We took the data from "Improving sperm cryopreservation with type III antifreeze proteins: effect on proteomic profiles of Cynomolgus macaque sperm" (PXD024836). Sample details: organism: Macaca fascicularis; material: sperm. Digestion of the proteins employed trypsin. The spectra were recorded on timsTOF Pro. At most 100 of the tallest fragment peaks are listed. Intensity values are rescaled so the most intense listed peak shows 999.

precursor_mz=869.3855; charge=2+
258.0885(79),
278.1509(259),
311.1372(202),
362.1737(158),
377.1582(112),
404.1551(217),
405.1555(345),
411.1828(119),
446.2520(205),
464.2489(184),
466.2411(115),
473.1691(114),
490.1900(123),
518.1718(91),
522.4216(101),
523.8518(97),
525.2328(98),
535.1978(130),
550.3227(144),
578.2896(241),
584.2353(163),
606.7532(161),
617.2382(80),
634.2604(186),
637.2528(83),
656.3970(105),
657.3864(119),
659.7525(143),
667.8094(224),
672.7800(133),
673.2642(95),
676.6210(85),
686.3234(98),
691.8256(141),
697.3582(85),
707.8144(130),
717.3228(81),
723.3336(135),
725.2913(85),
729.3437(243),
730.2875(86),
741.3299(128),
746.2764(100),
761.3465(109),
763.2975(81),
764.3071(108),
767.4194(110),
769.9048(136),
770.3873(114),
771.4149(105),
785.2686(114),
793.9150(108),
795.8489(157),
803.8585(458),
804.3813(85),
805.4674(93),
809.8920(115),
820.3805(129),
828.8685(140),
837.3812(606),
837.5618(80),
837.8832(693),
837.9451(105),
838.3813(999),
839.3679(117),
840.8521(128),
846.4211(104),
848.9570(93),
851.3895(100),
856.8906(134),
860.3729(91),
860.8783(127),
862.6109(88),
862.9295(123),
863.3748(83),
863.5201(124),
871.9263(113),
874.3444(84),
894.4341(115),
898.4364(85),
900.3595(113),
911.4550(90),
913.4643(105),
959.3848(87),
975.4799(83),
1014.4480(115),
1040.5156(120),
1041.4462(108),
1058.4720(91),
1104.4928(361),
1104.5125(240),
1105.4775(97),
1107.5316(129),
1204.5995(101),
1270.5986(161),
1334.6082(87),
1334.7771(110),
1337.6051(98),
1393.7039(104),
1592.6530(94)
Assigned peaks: b3-H2O = 258.09 | y2 = 278.15 | b4 = 404.16 | y4 = 464.25 | b5-NH3 = 518.17 | b5 = 535.20 | y5 = 578.29 | b6-NH3 = 617.24 | b6 = 634.26 | y11^2 = 667.81 | y12-NH3^2 = 723.33 | b7-NH3 = 746.28 | b7 = 763.30 | y14^2 = 803.86 | prec-CH4SO^2 = 837.38 | prec-CH4SO^2 isotope = 837.88 | prec-CH4SO^2 2nd isotope = 838.38 | prec-H2O^2 = 860.37 | prec-NH3^2 = 860.88 | b8 = 900.36 | y9 = 1104.51 | y11 = 1334.61
Shortlist:
* MSGQMVEHLM[Oxidation]NSVMK | 99%
PTMs: oxidation on M10
Molecular formula: C70H120N20O23S4
Calculated monoisotopic mass: 1736.7718 Da
Intensity explained: 36%
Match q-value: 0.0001
Precursor neutral mass: 1736.756 Da
Order not fixed by the main ion series: S2-Q4, L9-M10, S12-V13, M14-K15